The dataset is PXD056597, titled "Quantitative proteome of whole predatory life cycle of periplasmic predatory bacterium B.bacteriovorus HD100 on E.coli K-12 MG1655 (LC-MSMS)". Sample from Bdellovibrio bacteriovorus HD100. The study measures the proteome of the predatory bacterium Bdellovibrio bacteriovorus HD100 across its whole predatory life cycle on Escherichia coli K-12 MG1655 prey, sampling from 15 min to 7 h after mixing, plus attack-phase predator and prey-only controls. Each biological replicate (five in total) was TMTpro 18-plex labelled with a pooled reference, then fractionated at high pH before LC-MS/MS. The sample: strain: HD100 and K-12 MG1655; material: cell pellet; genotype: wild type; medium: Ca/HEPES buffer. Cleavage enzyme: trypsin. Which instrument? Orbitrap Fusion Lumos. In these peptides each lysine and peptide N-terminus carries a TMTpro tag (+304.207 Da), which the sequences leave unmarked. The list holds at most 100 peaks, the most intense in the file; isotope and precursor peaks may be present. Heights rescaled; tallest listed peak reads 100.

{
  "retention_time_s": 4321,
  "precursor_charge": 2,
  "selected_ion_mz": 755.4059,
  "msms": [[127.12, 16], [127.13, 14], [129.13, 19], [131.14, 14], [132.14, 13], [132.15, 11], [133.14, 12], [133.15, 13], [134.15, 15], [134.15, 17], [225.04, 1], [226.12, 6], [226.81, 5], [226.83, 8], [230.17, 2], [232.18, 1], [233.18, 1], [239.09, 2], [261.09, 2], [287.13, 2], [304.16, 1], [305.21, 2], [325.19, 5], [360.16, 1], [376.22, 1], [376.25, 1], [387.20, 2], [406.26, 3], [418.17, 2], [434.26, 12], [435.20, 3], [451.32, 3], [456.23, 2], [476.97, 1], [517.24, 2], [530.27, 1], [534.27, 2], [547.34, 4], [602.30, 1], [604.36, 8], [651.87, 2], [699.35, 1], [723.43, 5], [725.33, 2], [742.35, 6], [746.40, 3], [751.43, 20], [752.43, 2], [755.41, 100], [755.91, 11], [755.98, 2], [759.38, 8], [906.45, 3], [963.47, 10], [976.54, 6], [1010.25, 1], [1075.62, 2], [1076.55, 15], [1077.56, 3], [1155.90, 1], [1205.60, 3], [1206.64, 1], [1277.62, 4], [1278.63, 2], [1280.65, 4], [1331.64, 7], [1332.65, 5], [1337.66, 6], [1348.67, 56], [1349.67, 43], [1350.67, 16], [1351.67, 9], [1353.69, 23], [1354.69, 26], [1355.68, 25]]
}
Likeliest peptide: EIGFPQVMER, 0.99
Modified residues: only the fixed ones
Elemental formula: C61[13C]7H109N15[15N]2O19S
Share of listed intensity explained: 59%
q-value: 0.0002
Protein: Glucose-6-phosphate isomerase (pgi, Q6MPU9)
Taxon: Bdellovibrio bacteriovorus
Order taken from the database: P5-Q6, E9-R10
What each peak is: 127.12 (tag reporter), 127.13 (tag reporter), 129.13 (tag reporter), 131.14 (tag reporter), 132.14 (tag reporter), 132.15 (tag reporter), 133.14 (tag reporter), 133.15 (tag reporter), 134.15 (tag reporter), 134.15 (tag reporter), 287.13 (y_2-NH3), 304.16 (y_2), 305.21 (cleaved tag), 325.19 (int PQV), 360.16 (int VME), 406.26 (a_1), 418.17 (y_3-NH3), 434.26 (b_1), 435.20 (y_3), 456.23 (int PQVM), 517.24 (y_4-NH3), 530.27 (y_9-NH3++), 534.27 (y_4), 547.34 (b_2), 604.36 (b_3), 723.43 (a_4), 742.35 (y_6-NH3), 746.40 (prec-H2O++), 751.43 (b_4), 752.43 (b_4 isotope), 755.41 (prec++), 755.91 (prec++ isotope), 759.38 (y_6), 906.45 (y_7), 963.47 (y_8), 976.54 (b_6), 1075.62 (b_7), 1076.55 (y_9), 1077.56 (y_9 isotope), 1206.64 (b_8)